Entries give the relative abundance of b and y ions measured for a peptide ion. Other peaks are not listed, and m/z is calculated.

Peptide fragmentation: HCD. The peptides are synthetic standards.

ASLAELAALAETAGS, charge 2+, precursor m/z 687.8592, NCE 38
mass_to_charge 106.050 | y 691 | assignment y1
mass_to_charge 159.076 | y 348 | assignment b2
mass_to_charge 163.071 | y 999 | assignment y2
mass_to_charge 234.108 | y 218 | assignment y3
mass_to_charge 272.160 | y 861 | assignment b3
mass_to_charge 335.156 | y 311 | assignment y4
mass_to_charge 343.198 | y 541 | assignment b4
mass_to_charge 464.199 | y 66 | assignment y5
mass_to_charge 472.240 | y 380 | assignment b5
mass_to_charge 535.236 | y 65 | assignment y6
mass_to_charge 585.324 | y 358 | assignment b6
mass_to_charge 656.361 | y 659 | assignment b7
mass_to_charge 727.398 | y 640 | assignment b8
mass_to_charge 840.483 | y 272 | assignment b9

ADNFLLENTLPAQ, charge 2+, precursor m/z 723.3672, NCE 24
mass_to_charge 147.076 | y 179 | assignment y1
mass_to_charge 187.071 | y 3 | assignment b2
mass_to_charge 218.114 | y 62 | assignment y2
mass_to_charge 301.114 | y 28 | assignment b3
mass_to_charge 315.166 | y 999 | assignment y3
mass_to_charge 428.250 | y 58 | assignment y4
mass_to_charge 448.183 | y 53 | assignment b4
mass_to_charge 529.298 | y 11 | assignment y5
mass_to_charge 561.267 | y 81 | assignment b5
mass_to_charge 643.341 | y 65 | assignment y6
mass_to_charge 674.351 | y 60 | assignment b6
mass_to_charge 772.384 | y 68 | assignment y7
mass_to_charge 803.393 | y 46 | assignment b7
mass_to_charge 885.468 | y 44 | assignment y8
mass_to_charge 917.436 | y 12 | assignment b8
mass_to_charge 998.552 | y 18 | assignment y9
mass_to_charge 1018.484 | y 52 | assignment b9
mass_to_charge 1131.568 | y 63 | assignment b10
mass_to_charge 1228.621 | y 3 | assignment b11
mass_to_charge 1299.658 | y 11 | assignment b12

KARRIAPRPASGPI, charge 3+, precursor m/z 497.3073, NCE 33
mass_to_charge 229.155 | y 999 | assignment y2
mass_to_charge 256.674 | y 418 | assignment b4^2+
mass_to_charge 286.176 | y 149 | assignment y3
mass_to_charge 313.216 | y 68 | assignment b5^2+
mass_to_charge 348.735 | y 184 | assignment b6^2+
mass_to_charge 475.312 | y 206 | assignment b8^2+
mass_to_charge 541.298 | y 86 | assignment y6
mass_to_charge 559.357 | y 82 | assignment b10^2+
mass_to_charge 567.841 | y 100 | assignment y11^2+
mass_to_charge 602.873 | y 52 | assignment b11^2+
mass_to_charge 631.384 | y 910 | assignment b12^2+
mass_to_charge 645.891 | y 44 | assignment y12^2+
mass_to_charge 794.452 | y 164 | assignment y8
mass_to_charge 865.489 | y 89 | assignment y9
mass_to_charge 978.573 | y 142 | assignment y10

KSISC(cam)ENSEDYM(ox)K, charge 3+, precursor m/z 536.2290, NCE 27
mass_to_charge 147.113 | y 304 | assignment y1
mass_to_charge 294.148 | y 201 | assignment y2
mass_to_charge 329.218 | y 324 | assignment b3
mass_to_charge 394.660 | y 184 | assignment y6^2+
mass_to_charge 416.250 | y 213 | assignment b4
mass_to_charge 453.703 | y 205 | assignment b8^2+
mass_to_charge 457.212 | y 198 | assignment y3
mass_to_charge 572.238 | y 999 | assignment y4
mass_to_charge 576.281 | y 447 | assignment b5
mass_to_charge 701.281 | y 406 | assignment y5
mass_to_charge 705.324 | y 376 | assignment b6
mass_to_charge 788.313 | y 364 | assignment y6
mass_to_charge 819.367 | y 290 | assignment b7

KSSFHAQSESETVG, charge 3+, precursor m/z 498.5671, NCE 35
mass_to_charge 175.108 | y 626 | assignment y2
mass_to_charge 216.134 | y 47 | assignment b2
mass_to_charge 276.155 | y 30 | assignment y3
mass_to_charge 294.150 | y 37 | assignment b5^2+
mass_to_charge 303.166 | y 22 | assignment b3
mass_to_charge 329.669 | y 16 | assignment b6^2+
mass_to_charge 393.698 | y 118 | assignment b7^2+
mass_to_charge 437.214 | y 112 | assignment b8^2+
mass_to_charge 450.235 | y 73 | assignment b4
mass_to_charge 492.230 | y 10 | assignment y5
mass_to_charge 501.736 | y 684 | assignment b9^2+
mass_to_charge 545.252 | y 965 | assignment b10^2+
mass_to_charge 587.294 | y 334 | assignment b5
mass_to_charge 596.267 | y 193 | assignment y11^2+
mass_to_charge 609.773 | y 999 | assignment b11^2+
mass_to_charge 658.331 | y 179 | assignment b6
mass_to_charge 660.297 | y 701 | assignment b12^2+
mass_to_charge 786.389 | y 207 | assignment b7
mass_to_charge 873.421 | y 65 | assignment b8
mass_to_charge 1002.464 | y 190 | assignment b9
mass_to_charge 1089.496 | y 59 | assignment b10
mass_to_charge 1218.539 | y 72 | assignment b11

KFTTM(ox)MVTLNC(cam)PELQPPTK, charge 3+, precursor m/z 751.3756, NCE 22
mass_to_charge 147.113 | y 22 | assignment y1
mass_to_charge 442.266 | y 460 | assignment y4
mass_to_charge 455.256 | y 383 | assignment y8^2+
mass_to_charge 478.733 | y 87 | assignment b8^2+
mass_to_charge 535.271 | y 209 | assignment y9^2+
mass_to_charge 535.275 | y 209 | assignment b9^2+
mass_to_charge 570.325 | y 105 | assignment y5
mass_to_charge 592.292 | y 238 | assignment y10^2+
mass_to_charge 592.296 | y 238 | assignment b10^2+
mass_to_charge 672.311 | y 566 | assignment b11^2+
mass_to_charge 683.409 | y 41 | assignment y6
mass_to_charge 699.358 | y 29 | assignment y12^2+
mass_to_charge 756.342 | y 46 | assignment b6
mass_to_charge 812.451 | y 34 | assignment y7
mass_to_charge 841.901 | y 36 | assignment b14^2+
mass_to_charge 855.410 | y 99 | assignment b7
mass_to_charge 905.930 | y 155 | assignment b15^2+
mass_to_charge 909.504 | y 999 | assignment y8
mass_to_charge 956.458 | y 110 | assignment b8
mass_to_charge 1069.535 | y 238 | assignment y9
mass_to_charge 1069.542 | y 238 | assignment b9
mass_to_charge 1183.578 | y 231 | assignment y10
mass_to_charge 1183.585 | y 231 | assignment b10
mass_to_charge 1343.616 | y 122 | assignment b11

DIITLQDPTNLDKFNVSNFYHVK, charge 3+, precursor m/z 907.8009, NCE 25
mass_to_charge 147.113 | y 34 | assignment y1
mass_to_charge 229.118 | y 999 | assignment b2
mass_to_charge 246.181 | y 33 | assignment y2
mass_to_charge 342.202 | y 519 | assignment b3
mass_to_charge 383.240 | y 77 | assignment y3
mass_to_charge 443.250 | y 549 | assignment b4
mass_to_charge 447.727 | y 24 | assignment y7^2+
mass_to_charge 546.303 | y 50 | assignment y4
mass_to_charge 554.283 | y 19 | assignment y9^2+
mass_to_charge 556.334 | y 120 | assignment b5
mass_to_charge 684.393 | y 54 | assignment b6
mass_to_charge 691.864 | y 37 | assignment y11^2+
mass_to_charge 693.372 | y 30 | assignment y5
mass_to_charge 749.378 | y 73 | assignment y12^2+
mass_to_charge 799.420 | y 73 | assignment b7
mass_to_charge 805.920 | y 47 | assignment y13^2+
mass_to_charge 807.415 | y 54 | assignment y6
mass_to_charge 862.941 | y 37 | assignment y14^2+
mass_to_charge 864.944 | y 22 | assignment b15^2+
mass_to_charge 894.447 | y 255 | assignment y7
mass_to_charge 913.465 | y 44 | assignment y15^2+
mass_to_charge 914.478 | y 67 | assignment b16^2+
mass_to_charge 961.992 | y 967 | assignment y16^2+
mass_to_charge 993.515 | y 87 | assignment y8
mass_to_charge 997.520 | y 22 | assignment b9
mass_to_charge 1019.505 | y 745 | assignment y17^2+
mass_to_charge 1083.534 | y 894 | assignment y18^2+
mass_to_charge 1107.558 | y 79 | assignment y9
mass_to_charge 1140.076 | y 507 | assignment y19^2+
mass_to_charge 1190.600 | y 871 | assignment y20^2+
mass_to_charge 1238.611 | y 45 | assignment b21^2+
mass_to_charge 1247.142 | y 229 | assignment y21^2+
mass_to_charge 1254.627 | y 64 | assignment y10
mass_to_charge 1288.145 | y 32 | assignment b22^2+
mass_to_charge 1382.722 | y 29 | assignment y11
mass_to_charge 1497.749 | y 22 | assignment y12

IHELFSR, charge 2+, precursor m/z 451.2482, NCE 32
mass_to_charge 175.119 | y 61 | assignment y1
mass_to_charge 251.150 | y 291 | assignment b2
mass_to_charge 262.151 | y 27 | assignment y2
mass_to_charge 380.193 | y 99 | assignment b3
mass_to_charge 394.706 | y 999 | assignment y6^2+
mass_to_charge 409.219 | y 86 | assignment y3
mass_to_charge 493.277 | y 6 | assignment b4
mass_to_charge 522.303 | y 349 | assignment y4
mass_to_charge 640.345 | y 2 | assignment b5
mass_to_charge 651.346 | y 843 | assignment y5
mass_to_charge 788.405 | y 87 | assignment y6

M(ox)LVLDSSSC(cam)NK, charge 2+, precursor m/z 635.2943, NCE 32
mass_to_charge 147.113 | y 295 | assignment y1
mass_to_charge 261.127 | y 785 | assignment b2
mass_to_charge 360.195 | y 760 | assignment b3
mass_to_charge 421.186 | y 158 | assignment y3
mass_to_charge 508.218 | y 150 | assignment y4
mass_to_charge 682.282 | y 386 | assignment y6
mass_to_charge 797.309 | y 374 | assignment y7
mass_to_charge 910.393 | y 999 | assignment y8
mass_to_charge 1009.462 | y 680 | assignment y9

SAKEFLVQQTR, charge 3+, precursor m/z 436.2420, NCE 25
mass_to_charge 159.076 | y 29 | assignment b2
mass_to_charge 175.119 | y 84 | assignment y1
mass_to_charge 202.616 | y 6 | assignment y3^2+
mass_to_charge 266.646 | y 65 | assignment y4^2+
mass_to_charge 276.167 | y 104 | assignment y2
mass_to_charge 282.145 | y 8 | assignment b5^2+
mass_to_charge 287.171 | y 20 | assignment b3
mass_to_charge 316.180 | y 98 | assignment y5^2+
mass_to_charge 338.687 | y 49 | assignment b6^2+
mass_to_charge 372.722 | y 4 | assignment y6^2+
mass_to_charge 388.221 | y 19 | assignment b7^2+
mass_to_charge 404.225 | y 400 | assignment y3
mass_to_charge 416.214 | y 40 | assignment b4
mass_to_charge 452.250 | y 7 | assignment b8^2+
mass_to_charge 532.284 | y 999 | assignment y4
mass_to_charge 563.282 | y 241 | assignment b5
mass_to_charge 566.803 | y 10 | assignment b10^2+
mass_to_charge 574.825 | y 40 | assignment y9^2+
mass_to_charge 610.343 | y 9 | assignment y10^2+
mass_to_charge 631.352 | y 227 | assignment y5
mass_to_charge 676.366 | y 504 | assignment b6
mass_to_charge 744.436 | y 6 | assignment y6
mass_to_charge 775.435 | y 61 | assignment b7
mass_to_charge 891.505 | y 3 | assignment y7
mass_to_charge 903.493 | y 3 | assignment b8
mass_to_charge 1020.547 | y 3 | assignment y8

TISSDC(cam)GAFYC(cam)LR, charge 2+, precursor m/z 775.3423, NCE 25
mass_to_charge 175.119 | y 85 | assignment y1
mass_to_charge 215.139 | y 504 | assignment b2
mass_to_charge 288.203 | y 58 | assignment y2
mass_to_charge 302.171 | y 173 | assignment b3
mass_to_charge 448.234 | y 266 | assignment y3
mass_to_charge 504.230 | y 79 | assignment b5
mass_to_charge 523.731 | y 86 | assignment y8^2+
mass_to_charge 581.244 | y 63 | assignment y9^2+
mass_to_charge 611.297 | y 361 | assignment y4
mass_to_charge 664.261 | y 20 | assignment b6
mass_to_charge 668.276 | y 509 | assignment y11^2+
mass_to_charge 758.365 | y 464 | assignment y5
mass_to_charge 792.319 | y 19 | assignment b8
mass_to_charge 829.403 | y 140 | assignment y6
mass_to_charge 886.424 | y 521 | assignment y7
mass_to_charge 939.388 | y 31 | assignment b9
mass_to_charge 1046.455 | y 368 | assignment y8
mass_to_charge 1161.482 | y 238 | assignment y9
mass_to_charge 1248.514 | y 304 | assignment y10
mass_to_charge 1335.546 | y 999 | assignment y11

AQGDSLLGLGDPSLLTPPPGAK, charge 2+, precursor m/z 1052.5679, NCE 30
mass_to_charge 147.113 | y 3 | assignment y1
mass_to_charge 200.103 | y 49 | assignment b2
mass_to_charge 218.150 | y 3 | assignment y2
mass_to_charge 257.124 | y 12 | assignment b3
mass_to_charge 275.171 | y 9 | assignment y3
mass_to_charge 372.151 | y 42 | assignment b4
mass_to_charge 372.224 | y 85 | assignment y4
mass_to_charge 459.183 | y 18 | assignment b5
mass_to_charge 469.277 | y 170 | assignment y5
mass_to_charge 566.330 | y 999 | assignment y6
mass_to_charge 572.267 | y 56 | assignment b6
mass_to_charge 667.377 | y 122 | assignment y7
mass_to_charge 685.352 | y 44 | assignment b7
mass_to_charge 710.396 | y 2 | assignment y15^2+
mass_to_charge 742.373 | y 34 | assignment b8
mass_to_charge 780.461 | y 26 | assignment y8
mass_to_charge 855.457 | y 38 | assignment b9
mass_to_charge 893.545 | y 14 | assignment y9
mass_to_charge 912.479 | y 7 | assignment b10
mass_to_charge 980.578 | y 11 | assignment y10
mass_to_charge 1027.505 | y 28 | assignment b11
mass_to_charge 1077.630 | y 234 | assignment y11
mass_to_charge 1192.657 | y 30 | assignment y12
mass_to_charge 1211.590 | y 2 | assignment b13
mass_to_charge 1249.679 | y 143 | assignment y13
mass_to_charge 1362.763 | y 32 | assignment y14
mass_to_charge 1419.784 | y 132 | assignment y15
mass_to_charge 1437.758 | y 3 | assignment b15
mass_to_charge 1532.868 | y 48 | assignment y16
mass_to_charge 1645.952 | y 6 | assignment y17

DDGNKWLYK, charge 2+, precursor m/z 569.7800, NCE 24
mass_to_charge 147.113 | y 380 | assignment y1
mass_to_charge 231.061 | y 110 | assignment b2
mass_to_charge 288.083 | y 52 | assignment b3
mass_to_charge 310.176 | y 429 | assignment y2
mass_to_charge 402.126 | y 63 | assignment b4
mass_to_charge 415.196 | y 17 | assignment b7^2+
mass_to_charge 423.260 | y 121 | assignment y3
mass_to_charge 426.242 | y 31 | assignment y6^2+
mass_to_charge 454.753 | y 999 | assignment y7^2+
mass_to_charge 512.267 | y 791 | assignment y8^2+
mass_to_charge 609.340 | y 177 | assignment y4
mass_to_charge 716.300 | y 104 | assignment b6
mass_to_charge 737.434 | y 109 | assignment y5
mass_to_charge 829.384 | y 375 | assignment b7
mass_to_charge 851.477 | y 35 | assignment y6
mass_to_charge 908.499 | y 140 | assignment y7
mass_to_charge 992.447 | y 302 | assignment b8

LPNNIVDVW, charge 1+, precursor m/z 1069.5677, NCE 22
mass_to_charge 439.230 | y 145 | assignment b4
mass_to_charge 518.261 | y 14 | assignment y4
mass_to_charge 552.314 | y 330 | assignment b5
mass_to_charge 651.382 | y 366 | assignment b6
mass_to_charge 766.409 | y 464 | assignment b7
mass_to_charge 859.431 | y 18 | assignment y7
mass_to_charge 865.478 | y 999 | assignment b8
mass_to_charge 956.484 | y 50 | assignment y8